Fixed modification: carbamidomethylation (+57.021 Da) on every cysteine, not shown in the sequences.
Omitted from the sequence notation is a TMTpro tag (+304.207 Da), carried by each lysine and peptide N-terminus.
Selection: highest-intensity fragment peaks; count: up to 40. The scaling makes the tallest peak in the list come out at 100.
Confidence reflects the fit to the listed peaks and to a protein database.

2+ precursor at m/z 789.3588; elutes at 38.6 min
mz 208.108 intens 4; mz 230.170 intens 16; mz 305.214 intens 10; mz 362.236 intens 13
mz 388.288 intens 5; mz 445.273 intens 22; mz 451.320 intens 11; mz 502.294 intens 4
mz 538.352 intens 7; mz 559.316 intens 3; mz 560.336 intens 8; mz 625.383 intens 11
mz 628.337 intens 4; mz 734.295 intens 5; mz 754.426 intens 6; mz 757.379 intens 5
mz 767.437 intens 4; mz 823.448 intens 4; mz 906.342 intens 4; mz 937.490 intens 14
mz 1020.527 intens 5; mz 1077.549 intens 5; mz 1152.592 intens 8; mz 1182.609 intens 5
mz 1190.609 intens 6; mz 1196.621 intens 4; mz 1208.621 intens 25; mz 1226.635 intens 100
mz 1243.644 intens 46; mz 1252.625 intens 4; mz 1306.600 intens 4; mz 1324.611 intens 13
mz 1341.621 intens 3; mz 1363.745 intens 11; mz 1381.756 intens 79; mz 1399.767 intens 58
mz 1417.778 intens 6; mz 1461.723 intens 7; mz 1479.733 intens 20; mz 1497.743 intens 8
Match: GT[Phospho]GGS[Phospho]ESSK - 99%
Modifications: phosphorylation on T2 and phosphorylation on S5; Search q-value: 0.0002
Peak annotations: 305.214 -> whole tag | 362.236 -> b1 | 445.273 -> b2-H3PO4 | 451.320 -> y1 | 502.294 -> b3-H3PO4 | 538.352 -> y2 | 559.316 -> b4-H3PO4 | 625.383 -> y3 | 754.426 -> y4 | 823.448 -> y5-H3PO4 | 937.490 -> y7-H3PO4

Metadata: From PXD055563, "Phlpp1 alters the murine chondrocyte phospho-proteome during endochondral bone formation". The sample analysed here came from Mus musculus. Sample conditions: material: chondrocytes; extract: phosphopeptide enriched (Fe-NTA); fraction: 08. Protease: trypsin. For these measurements the instrument was Orbitrap Fusion Lumos.